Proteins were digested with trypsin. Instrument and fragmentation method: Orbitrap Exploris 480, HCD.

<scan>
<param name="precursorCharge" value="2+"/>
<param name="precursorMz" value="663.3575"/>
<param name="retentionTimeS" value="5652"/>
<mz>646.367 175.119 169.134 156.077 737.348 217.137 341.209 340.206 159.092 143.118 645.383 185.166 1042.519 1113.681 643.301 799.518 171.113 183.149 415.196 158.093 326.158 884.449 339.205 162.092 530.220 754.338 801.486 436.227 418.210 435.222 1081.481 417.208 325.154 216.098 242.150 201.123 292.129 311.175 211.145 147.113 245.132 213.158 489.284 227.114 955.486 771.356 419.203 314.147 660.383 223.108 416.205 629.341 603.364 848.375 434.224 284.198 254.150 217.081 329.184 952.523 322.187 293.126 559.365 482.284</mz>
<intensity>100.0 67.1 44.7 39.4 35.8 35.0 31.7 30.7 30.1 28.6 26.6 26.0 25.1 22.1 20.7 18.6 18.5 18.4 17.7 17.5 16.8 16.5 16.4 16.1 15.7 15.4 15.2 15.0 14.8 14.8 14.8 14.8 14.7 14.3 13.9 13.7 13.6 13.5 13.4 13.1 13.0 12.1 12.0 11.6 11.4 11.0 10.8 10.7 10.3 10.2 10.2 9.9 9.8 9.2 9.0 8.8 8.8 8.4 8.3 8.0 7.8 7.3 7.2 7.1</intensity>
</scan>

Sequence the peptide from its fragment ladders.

The neutral mass is 1324.700 Da for the 2+ precursor at m/z 663.3575.

Starting from water plus a proton (19.018), the y series reads from the C-terminus:
y1 156.077: +137.059 = H
y2 227.114: +71.037 = A
y3 314.147: +87.033 = S
y4 415.196: +101.049 = T
y5 530.220: +115.024 = D
y6 643.301: +113.081 = L/I
y7 771.356: +128.055 = Q
y8 884.449: +113.093 = L/I
y9 955.486: +71.037 = A
y10 1042.519: +87.033 = S
What is left from the last y ion to MH+: 283.19 = a gap that this step does not resolve

b series, reading in from the N-terminus, initial value a proton (1.007):
b2 171.113: +170.106 = possibly A + V, or G + L/I (order not shown)
b3 284.198: +113.085 = L/I

Combined: {170.106}LSALQLDTSAH. These steps give only the mass of each gap. Read L as L or I.

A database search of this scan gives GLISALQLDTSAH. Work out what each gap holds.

170.106 = GL (calculated 170.106)
Its calculated mass is 1324.699 Da, and the precursor gives 1324.700.

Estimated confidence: 0.99
Identified fragments: 156.077 y1+, 143.118 a2+, 1042.519 y10+, 643.301 y6+, 171.113 b2+, 415.196 y4+, 884.449 y8+, 530.220 y5+, 754.338 y7-NH3+, 227.114 y2+, 955.486 y9+, 771.356 y7+, 314.147 y3+, 284.198 b3+